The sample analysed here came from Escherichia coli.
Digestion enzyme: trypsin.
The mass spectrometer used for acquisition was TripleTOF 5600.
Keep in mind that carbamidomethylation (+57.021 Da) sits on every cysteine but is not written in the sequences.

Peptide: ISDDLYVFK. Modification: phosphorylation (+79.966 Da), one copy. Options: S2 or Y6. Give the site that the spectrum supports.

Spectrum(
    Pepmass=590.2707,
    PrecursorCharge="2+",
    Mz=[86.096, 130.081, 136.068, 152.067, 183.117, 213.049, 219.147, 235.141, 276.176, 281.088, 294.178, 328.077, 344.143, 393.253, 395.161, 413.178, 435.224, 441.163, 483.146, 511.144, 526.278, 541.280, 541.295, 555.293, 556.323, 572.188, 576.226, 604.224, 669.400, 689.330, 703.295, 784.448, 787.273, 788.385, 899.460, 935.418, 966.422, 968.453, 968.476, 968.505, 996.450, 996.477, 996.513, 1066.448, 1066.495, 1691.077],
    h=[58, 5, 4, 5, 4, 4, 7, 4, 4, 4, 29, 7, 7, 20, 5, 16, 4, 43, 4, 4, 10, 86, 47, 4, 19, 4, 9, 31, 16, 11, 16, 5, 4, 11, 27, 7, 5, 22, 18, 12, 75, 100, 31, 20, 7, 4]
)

It is on S2, making the peptide IS[Phospho]DDLYVFK. The ions y4 at 556.323, y5 at 669.400 and y7 at 899.460 fit S2 and not Y6.

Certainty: 0.99
Ions assigned: 86.096 [imm L/I]; 281.088 [b2]; 294.178 [y2]; 393.253 [y3]; 511.144 [b4]; 541.280 [p-H3PO4++]; 556.323 [y4]; 669.400 [y5]; 788.385 [b7-H3PO4]; 899.460 [y7]; 968.476 [y8-H3PO4]; 1066.448 [y8]